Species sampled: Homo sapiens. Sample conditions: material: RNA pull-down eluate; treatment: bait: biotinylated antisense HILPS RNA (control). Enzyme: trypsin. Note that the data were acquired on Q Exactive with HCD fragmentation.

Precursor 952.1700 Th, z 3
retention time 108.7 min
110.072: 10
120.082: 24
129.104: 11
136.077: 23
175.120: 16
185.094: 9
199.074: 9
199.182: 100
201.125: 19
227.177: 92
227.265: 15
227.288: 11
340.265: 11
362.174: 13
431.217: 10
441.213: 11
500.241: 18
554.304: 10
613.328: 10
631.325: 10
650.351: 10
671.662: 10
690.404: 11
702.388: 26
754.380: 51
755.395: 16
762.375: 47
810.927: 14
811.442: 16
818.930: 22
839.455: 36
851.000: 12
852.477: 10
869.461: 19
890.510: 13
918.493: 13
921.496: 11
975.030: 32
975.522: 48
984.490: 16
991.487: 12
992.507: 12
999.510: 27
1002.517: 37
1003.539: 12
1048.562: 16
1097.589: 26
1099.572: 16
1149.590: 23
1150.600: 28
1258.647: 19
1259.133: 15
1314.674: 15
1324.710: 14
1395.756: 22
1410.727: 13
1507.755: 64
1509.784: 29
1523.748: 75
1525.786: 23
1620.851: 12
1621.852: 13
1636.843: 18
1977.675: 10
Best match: LILSETSIFDVLP[Oxidation]NFFYHSNQVVR - 0.30
Peak assignments:
immonium H	110.07
immonium F	120.08
immonium Y	136.08
y1	175.12
a2	199.18
LS internal	201.13
b2	227.18
b3	340.27
FDV internal	362.17
LSET internal	431.22
y6	702.39
y12++	762.38
y13++	818.93
y7	839.46
y8-H2O	984.49
y16++	999.51
y8	1002.52
y18++	1099.57
y9	1149.59
y9 isotope	1150.60
y22++	1314.67
y11	1410.73
y12	1523.75
y13	1636.84